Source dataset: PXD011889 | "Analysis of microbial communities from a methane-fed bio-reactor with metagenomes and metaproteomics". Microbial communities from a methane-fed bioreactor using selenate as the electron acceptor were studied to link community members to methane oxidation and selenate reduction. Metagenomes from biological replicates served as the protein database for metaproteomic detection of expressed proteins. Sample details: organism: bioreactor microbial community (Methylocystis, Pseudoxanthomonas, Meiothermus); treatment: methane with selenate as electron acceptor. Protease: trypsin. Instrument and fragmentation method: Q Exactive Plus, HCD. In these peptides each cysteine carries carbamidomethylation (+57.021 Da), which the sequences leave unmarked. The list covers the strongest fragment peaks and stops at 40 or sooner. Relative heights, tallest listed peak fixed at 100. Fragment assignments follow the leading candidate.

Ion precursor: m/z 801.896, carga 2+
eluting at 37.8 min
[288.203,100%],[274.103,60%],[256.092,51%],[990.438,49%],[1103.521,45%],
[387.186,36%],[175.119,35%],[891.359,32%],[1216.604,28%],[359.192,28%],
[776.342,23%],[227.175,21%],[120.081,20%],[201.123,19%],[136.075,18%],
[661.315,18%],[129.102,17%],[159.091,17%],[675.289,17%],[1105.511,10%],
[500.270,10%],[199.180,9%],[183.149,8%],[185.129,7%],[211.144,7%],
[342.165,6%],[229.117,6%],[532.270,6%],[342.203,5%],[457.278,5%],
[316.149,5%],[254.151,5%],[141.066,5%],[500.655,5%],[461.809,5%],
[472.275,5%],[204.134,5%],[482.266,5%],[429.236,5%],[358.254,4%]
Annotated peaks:
ion	m/z
y1+	175.12
y2+	288.20
y4+	532.27
y5+	661.32
y6+	776.34
y8+	990.44
y9+	1103.52
y10+	1216.60
b3+	274.10
b4+	387.19
b5+	500.27
b2-H2O+	141.07
b3-H2O+	256.09
a4+	359.19
a5+	472.28
int. IL-CO	199.18
int. DI-CO	201.12
int. IL	227.18
int. DI	229.12
int. SDI	316.15
int. DIL	342.20
int. SDIL	429.24
Best candidate: ASDILIVDDEEDIR
Match confidence: very strong
Modifications: none | Molecular formula: C67H111N17O28 | Monoisotopic mass: 1601.7784 Da | Explained intensity: 75% | Cleavages seen: 9 of 13 | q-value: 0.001 | Observed mass: 1601.777 Da